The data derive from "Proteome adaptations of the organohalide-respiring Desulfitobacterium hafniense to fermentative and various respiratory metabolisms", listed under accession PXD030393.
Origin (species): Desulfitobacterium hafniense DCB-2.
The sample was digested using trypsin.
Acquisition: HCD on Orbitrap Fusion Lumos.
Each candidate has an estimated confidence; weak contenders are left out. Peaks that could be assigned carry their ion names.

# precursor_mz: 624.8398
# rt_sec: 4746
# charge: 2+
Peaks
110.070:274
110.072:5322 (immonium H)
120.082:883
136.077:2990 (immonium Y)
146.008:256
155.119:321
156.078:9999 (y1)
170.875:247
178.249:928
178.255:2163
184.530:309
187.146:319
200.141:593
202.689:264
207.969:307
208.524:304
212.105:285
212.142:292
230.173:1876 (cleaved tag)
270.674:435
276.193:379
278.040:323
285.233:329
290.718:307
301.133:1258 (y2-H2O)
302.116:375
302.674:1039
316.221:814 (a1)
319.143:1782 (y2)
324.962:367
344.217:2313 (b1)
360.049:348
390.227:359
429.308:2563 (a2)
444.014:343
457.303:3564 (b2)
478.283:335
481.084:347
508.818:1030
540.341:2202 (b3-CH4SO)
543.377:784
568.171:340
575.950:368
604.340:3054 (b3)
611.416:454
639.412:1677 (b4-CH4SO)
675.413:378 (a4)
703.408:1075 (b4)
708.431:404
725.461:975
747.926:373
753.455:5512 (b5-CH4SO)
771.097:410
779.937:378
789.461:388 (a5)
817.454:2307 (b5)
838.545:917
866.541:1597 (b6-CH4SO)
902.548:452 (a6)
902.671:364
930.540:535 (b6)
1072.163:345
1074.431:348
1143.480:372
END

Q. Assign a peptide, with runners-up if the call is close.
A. (tmt)-NIM(ox)VNIYH
Confidence: 99%

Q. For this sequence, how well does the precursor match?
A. +9.2 ppm, based on a calculated m/z of 624.8340.

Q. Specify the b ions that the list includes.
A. b1, b2, b3, b4, b5 and b6.

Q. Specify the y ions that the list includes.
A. y1 and y2.